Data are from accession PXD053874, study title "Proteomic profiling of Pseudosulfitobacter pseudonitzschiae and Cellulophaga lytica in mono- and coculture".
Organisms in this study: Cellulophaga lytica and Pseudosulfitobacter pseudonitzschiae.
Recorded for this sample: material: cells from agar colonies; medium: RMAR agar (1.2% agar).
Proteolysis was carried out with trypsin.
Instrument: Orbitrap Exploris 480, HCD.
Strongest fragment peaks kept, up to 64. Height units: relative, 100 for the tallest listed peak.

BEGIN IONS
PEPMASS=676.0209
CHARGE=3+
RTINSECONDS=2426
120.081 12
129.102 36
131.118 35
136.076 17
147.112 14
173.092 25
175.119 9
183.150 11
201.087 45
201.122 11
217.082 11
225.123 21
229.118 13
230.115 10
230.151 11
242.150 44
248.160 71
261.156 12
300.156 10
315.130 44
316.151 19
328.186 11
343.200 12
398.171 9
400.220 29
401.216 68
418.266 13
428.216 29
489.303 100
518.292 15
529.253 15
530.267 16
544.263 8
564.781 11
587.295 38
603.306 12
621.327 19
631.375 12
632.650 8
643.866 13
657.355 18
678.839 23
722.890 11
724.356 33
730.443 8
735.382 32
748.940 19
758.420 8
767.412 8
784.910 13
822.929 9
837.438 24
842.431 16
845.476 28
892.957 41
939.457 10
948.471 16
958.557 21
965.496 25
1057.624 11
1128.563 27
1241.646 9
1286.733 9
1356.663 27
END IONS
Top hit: LQTDVIDLYQLHWPER
Estimated confidence: 0.99
Lower-ranked matches: none found
PTMs: none; Monoisotopic mass: 2025.0320 Da; Precursor error: +4.4 ppm; Explained intensity: 41%; Neutral mass: 2025.041 Da
Ion assignments:
136.076  imm. Y
175.119  y1
225.123  b2-NH3
242.150  b2
316.151  internal TDV
328.186  internal DVI
343.200  b3
401.216  y3
564.781  y8++
587.295  y4
621.327  y9++
678.839  y10++
724.356  y5
735.382  y11++
784.910  y12++
837.438  y6
842.431  y13++
892.957  y14++
948.471  y7-NH3
965.496  y7
1128.563  y8
1241.646  y9
1356.663  y10